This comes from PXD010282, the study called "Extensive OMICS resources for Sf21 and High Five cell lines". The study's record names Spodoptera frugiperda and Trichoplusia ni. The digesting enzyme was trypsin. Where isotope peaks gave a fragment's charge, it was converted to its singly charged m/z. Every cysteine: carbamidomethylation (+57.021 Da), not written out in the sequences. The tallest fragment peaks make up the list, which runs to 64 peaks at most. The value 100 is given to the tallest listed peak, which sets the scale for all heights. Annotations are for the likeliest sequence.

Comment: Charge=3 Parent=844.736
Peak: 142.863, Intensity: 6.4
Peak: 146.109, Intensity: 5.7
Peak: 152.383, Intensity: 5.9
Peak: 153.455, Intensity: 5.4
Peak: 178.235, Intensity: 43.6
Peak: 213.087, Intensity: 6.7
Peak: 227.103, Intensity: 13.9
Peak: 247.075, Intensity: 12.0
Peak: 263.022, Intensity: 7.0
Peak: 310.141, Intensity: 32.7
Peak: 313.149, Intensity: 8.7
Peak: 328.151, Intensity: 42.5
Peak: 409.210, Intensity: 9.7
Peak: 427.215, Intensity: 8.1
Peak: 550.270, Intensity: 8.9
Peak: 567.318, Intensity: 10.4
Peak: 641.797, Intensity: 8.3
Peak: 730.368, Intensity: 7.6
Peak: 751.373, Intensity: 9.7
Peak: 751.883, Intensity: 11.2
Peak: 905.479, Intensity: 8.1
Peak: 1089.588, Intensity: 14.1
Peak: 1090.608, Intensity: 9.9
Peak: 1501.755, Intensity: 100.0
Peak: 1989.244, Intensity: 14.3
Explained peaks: 550.270 [y4] | 905.479 [y7 +LEL] | 1089.588 [y9 +AL] | 1501.755 [y13] | 751.373 [y13++] | 247.075 [b2 +MD] | 310.141 [int(PET-H2O)] | 328.151 [int(PET)] | 427.215 [int(PETV)]
Best hit: MDETGAPETVPDAEALLELHHEK
Confidence: 60%
Next best: anything else - 40%